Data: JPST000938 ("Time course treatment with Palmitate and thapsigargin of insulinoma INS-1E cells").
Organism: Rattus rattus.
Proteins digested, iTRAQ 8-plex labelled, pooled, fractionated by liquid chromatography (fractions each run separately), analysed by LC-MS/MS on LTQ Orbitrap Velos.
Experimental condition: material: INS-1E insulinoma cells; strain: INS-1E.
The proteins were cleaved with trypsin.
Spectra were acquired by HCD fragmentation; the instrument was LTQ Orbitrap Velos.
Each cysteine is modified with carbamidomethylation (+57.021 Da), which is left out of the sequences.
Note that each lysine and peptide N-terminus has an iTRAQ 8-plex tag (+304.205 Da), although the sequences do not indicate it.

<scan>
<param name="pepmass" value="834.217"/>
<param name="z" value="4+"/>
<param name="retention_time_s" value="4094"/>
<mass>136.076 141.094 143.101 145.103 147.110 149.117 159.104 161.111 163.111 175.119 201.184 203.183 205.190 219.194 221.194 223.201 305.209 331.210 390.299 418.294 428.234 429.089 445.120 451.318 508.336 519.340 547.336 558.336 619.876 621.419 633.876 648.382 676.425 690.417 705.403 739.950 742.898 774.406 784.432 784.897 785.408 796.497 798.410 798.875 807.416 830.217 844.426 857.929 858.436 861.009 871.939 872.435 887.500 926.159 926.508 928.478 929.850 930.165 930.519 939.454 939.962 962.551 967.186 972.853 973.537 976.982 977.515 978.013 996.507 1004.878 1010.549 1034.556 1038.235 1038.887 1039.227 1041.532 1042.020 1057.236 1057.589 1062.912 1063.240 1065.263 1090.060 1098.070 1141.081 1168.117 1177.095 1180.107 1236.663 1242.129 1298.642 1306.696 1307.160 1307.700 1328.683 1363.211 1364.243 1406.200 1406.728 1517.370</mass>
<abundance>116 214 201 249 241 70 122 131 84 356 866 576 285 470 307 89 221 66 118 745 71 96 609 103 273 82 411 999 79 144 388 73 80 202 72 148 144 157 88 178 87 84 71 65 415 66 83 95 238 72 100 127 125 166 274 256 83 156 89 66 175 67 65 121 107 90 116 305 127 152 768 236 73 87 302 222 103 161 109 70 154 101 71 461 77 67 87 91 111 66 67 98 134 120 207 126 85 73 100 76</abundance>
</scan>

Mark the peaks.
* 175.119 = y(1) +R
* 331.210 = y(3) +GV
* 558.336 = y(5) +LN
* 774.406 = y(7) +TD
* 887.500 = y(8) +L
* 1328.683 = y(12)
* 742.898 = y(13) 2+ +R
* 807.416 = y(14) 2+ +E
* 871.939 = y(15) 2+ +E
* 928.478 = y(16) 2+ +I
* 978.013 = y(17) 2+ +V
* 1034.556 = y(18) 2+ +I
* 929.850 = y(22) 3+
* 972.853 = y(23) 3+ +E
* 418.294 = b(1) +L
* 547.336 = b(2) +E
* 648.382 = b(3) +T
* 705.403 = b(4) +G
* 633.876 = b(6) 2+ +KE
* 690.417 = b(7) 2+ +I
* 739.950 = b(8) 2+ +V
* 796.497 = b(9) 2+ +I
* 861.009 = b(10) 2+ +E
* 926.159 = b(19) 3+
* 428.234 = y(4)-NH3
* 798.410 = y(14)-H2O 2+
* 1090.060 = y(19)-H2O 2+
* 1306.696 = y(20)-NH3 2+
* 390.299 = a(1)
* 519.340 = a(2)
* 305.209 = cleaved tag
* 872.435 = y(15) 2+ 13C
* 926.508 = b(19) 3+ 13C

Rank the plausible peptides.
LETGKEIVIEERPSQELTDLNGVR (firm, 99%)

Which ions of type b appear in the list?
b1, b2, b3, b4, b6, b7, b8, b9, b10 and b19.

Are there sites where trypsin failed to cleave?
1 altogether: after K5.

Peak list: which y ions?
y1, y3, y5, y7, y8, y12, y13, y14, y15, y16, y17, y18, y22 and y23.